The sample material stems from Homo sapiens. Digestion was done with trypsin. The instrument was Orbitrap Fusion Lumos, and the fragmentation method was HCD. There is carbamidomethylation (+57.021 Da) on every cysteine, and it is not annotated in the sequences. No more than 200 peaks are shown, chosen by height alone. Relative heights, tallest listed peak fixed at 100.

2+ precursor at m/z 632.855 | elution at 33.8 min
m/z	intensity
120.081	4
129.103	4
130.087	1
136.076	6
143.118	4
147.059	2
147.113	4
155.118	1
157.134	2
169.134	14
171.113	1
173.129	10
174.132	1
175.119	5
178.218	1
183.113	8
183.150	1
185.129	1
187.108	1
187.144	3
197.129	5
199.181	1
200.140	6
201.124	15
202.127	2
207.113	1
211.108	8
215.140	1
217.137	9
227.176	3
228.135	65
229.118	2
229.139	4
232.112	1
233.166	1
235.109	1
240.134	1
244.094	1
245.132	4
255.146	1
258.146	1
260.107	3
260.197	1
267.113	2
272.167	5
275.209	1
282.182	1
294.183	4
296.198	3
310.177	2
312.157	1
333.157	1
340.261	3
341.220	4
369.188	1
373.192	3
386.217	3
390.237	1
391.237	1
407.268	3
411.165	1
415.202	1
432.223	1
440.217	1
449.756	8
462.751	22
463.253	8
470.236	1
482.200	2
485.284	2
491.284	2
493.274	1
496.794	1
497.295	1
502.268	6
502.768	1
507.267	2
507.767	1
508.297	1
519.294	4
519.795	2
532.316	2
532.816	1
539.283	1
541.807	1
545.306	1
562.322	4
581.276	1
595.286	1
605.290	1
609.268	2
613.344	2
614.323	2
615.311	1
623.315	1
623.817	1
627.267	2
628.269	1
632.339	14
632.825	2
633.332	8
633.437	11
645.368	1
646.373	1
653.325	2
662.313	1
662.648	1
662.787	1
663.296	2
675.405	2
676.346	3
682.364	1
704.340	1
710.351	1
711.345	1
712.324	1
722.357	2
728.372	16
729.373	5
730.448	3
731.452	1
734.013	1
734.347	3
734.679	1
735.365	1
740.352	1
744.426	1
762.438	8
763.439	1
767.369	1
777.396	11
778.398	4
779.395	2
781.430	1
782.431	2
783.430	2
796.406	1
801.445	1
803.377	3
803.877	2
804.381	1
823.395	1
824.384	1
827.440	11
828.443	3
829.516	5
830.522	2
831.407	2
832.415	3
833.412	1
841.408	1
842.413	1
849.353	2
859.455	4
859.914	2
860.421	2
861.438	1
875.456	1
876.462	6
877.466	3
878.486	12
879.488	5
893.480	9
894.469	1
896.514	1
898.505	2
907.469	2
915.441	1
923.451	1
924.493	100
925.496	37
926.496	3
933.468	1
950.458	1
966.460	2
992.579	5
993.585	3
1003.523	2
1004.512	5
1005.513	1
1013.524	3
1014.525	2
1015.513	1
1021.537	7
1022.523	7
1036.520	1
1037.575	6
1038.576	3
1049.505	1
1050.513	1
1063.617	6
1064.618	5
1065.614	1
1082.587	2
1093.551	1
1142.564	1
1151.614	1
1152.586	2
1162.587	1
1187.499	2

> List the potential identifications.
LNIPVS[+27.9949]QVNPR (0.90)

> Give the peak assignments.
169.13 internal PV-CO, 175.12 y1, 197.13 internal PV, 200.14 a2, 211.11 b2-NH3, 228.14 b2, 229.14 b2 iso1, 244.09 internal S[+27.9949]Q, 255.15 y2-NH3, 312.16 internal PVS[+27.9949], 341.22 b3, 369.19 y3-NH3, 386.22 y3, 440.22 internal PVS[+27.9949]Q, 462.75 y8++, 463.25 y8++ iso1, 485.28 y4, 519.29 y9++, 519.80 y9++ iso1, 539.28 internal PVS[+27.9949]QV, 613.34 y5, 653.33 internal PVS[+27.9949]QVN, 711.35 y6-NH3, 728.37 y6, 729.37 y6 iso1, 827.44 y7, 828.44 y7 iso1, 907.47 y8-NH3, 924.49 y8, 925.50 y8 iso1, 926.50 y8 iso2, 1037.58 y9, 1038.58 y9 iso1, 1151.61 y10

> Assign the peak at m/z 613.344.
m/z 613.344 corresponds to y5, i.e. the last 5 residues (QVNPR), charge 1+.

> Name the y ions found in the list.
y1, y3, y4, y5, y6, y7, y8, y9 and y10.